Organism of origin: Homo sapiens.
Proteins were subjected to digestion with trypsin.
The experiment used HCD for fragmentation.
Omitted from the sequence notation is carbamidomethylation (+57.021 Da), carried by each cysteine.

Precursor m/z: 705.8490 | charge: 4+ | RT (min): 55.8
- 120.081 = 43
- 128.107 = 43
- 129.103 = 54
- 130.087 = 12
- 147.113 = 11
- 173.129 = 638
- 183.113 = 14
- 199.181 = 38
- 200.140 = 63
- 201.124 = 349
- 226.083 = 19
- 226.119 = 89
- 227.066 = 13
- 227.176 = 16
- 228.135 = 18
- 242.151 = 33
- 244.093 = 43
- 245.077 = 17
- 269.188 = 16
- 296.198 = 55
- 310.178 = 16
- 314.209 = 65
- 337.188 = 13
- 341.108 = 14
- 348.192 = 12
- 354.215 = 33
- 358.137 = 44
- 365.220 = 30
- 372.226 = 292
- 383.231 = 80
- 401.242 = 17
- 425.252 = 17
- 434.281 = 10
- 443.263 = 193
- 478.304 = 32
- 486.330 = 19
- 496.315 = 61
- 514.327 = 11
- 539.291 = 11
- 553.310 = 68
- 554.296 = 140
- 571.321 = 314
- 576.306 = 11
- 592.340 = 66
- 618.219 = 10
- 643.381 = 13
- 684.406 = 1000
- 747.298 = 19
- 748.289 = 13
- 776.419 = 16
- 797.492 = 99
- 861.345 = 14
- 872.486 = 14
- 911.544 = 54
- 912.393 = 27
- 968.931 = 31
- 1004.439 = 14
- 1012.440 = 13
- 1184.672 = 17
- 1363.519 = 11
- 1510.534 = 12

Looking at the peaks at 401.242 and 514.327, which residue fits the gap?
Delta = 113.085; match: leucine or isoleucine (L/I) (residue mass 113.084).

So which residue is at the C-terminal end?
It is lysine (K).

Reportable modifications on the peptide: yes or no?
No.

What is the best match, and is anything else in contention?
TVLSLFDEEEDKMEDQNIIQAPQK 0.99

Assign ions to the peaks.
y6 (684.406) | a2 (173.129) | b2 (201.124) | y5 (571.321) | y3 (372.226) | y4 (443.263) | y5-NH3 (554.296) | y7 (797.492) | internal PQ (226.119) | b4-H2O (383.231) | b3 (314.209) | internal NI-CO (200.140) | b5-H2O (496.315) | b3-H2O (296.198) | y8 (911.544) | y1-H2O (129.103) | internal DQN (358.137) | internal DQ (244.093) | immonium F (120.081) | internal II-CO (199.181) | y3-H2O (354.215) | internal IQ (242.151) | a5 (486.330) | internal NI (228.135) | internal DE (245.077) | y4-H2O (425.252) | b4 (401.242) | internal II (227.176) | b7 (776.419) | b2-H2O (183.113) | b6-H2O (643.381) | internal DE-H2O (227.066) | b17++ (1012.440) | y1-NH3 (130.087) | internal SLF (348.192) | b5 (514.327) | y1 (147.113)

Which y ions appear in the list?
y1, y3, y4, y5, y6, y7 and y8.

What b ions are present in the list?
b2, b3, b4, b5, b7 and b17.